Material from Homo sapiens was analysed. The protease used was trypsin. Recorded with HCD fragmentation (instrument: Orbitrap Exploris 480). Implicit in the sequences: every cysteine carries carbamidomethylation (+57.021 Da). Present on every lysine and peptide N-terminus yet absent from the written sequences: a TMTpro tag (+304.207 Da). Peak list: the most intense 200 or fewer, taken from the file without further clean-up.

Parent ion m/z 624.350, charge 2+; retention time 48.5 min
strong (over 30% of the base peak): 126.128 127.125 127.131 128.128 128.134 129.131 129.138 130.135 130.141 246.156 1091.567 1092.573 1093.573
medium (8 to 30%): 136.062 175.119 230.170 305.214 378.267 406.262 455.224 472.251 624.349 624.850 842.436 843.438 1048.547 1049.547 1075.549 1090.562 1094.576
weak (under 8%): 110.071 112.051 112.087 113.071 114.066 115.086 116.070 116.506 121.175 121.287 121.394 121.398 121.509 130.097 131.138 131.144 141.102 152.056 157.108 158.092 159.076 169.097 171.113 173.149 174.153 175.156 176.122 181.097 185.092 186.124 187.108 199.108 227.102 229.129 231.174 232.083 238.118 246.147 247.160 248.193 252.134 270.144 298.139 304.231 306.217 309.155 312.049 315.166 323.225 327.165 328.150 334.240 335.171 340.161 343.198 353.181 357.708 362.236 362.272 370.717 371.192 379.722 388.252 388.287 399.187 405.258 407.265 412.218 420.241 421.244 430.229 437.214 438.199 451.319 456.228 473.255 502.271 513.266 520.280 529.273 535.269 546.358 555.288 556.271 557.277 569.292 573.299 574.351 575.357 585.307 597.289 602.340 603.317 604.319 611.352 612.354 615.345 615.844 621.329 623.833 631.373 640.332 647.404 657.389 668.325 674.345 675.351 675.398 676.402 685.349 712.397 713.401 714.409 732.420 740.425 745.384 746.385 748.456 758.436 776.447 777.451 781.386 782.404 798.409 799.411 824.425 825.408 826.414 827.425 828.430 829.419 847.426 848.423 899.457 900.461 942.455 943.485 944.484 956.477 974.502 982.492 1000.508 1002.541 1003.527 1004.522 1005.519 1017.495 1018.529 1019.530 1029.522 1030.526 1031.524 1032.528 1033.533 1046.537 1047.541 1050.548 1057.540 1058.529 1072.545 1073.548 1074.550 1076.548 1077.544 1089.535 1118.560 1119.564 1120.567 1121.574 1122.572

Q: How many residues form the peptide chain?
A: It contains 9 residues.

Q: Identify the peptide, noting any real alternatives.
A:
1. TPATTPEAR, 0.99

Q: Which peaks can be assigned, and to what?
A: y1 (175.119) | y2 (246.156) | y4 (472.251) | y5 (573.299) | y6 (674.345) | y7 (745.384) | y8 (842.436) | b1 (406.262) | b3 (574.351) | b4 (675.398) | b5 (776.447) | b7 (1002.541) | y1-H2O (157.108) | y1-NH3 (158.092) | y2-NH3 (229.129) | y4-NH3 (455.224) | y5-H2O (555.288) | y5-NH3 (556.271) | y8-H2O (824.425) | y8-NH3 (825.408) | b4-H2O (657.389) | b5-H2O (758.436) | a1 (378.267) | a3 (546.358) | a4 (647.404) | a5 (748.456) | precursor-H2O++ (615.345) | precursor++ (624.349) | internal-PAT-H2O (252.134) | internal-PAT (270.144) | internal-PEA (298.139) | internal-TPE (328.150) | internal-PATT (371.192) | internal-TPEA (399.187) | internal-PATTPE (597.289) | imm. R-NH3 (112.087) | cleaved tag (305.214) | tag reporter (126.128) | tag reporter (127.125) | tag reporter (127.131) | tag reporter (128.128) | tag reporter (128.134) | tag reporter (129.131) | tag reporter (129.138) | tag reporter (130.135) | tag reporter (130.141) | tag reporter (131.138) | tag reporter (131.144) | y1 13C (176.122) | y2 13C (247.160) | cleaved tag 13C (306.217) | b1 13C (407.265) | y4-NH3 13C (456.228) | y4 13C (473.255) | y5-NH3 13C (557.277) | b3 13C (575.357) | precursor-H2O++ 13C (615.844) | precursor++ 13C (624.850) | y6 13C (675.351) | b4 13C (676.402) | y7 13C (746.385) | b5 13C (777.451) | y8-NH3 13C (826.414) | y8 13C (843.438)

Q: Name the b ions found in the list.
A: b1, b3, b4, b5 and b7.

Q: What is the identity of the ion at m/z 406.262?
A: Identity of m/z 406.262: b1 - the first residue (T), charge 1+.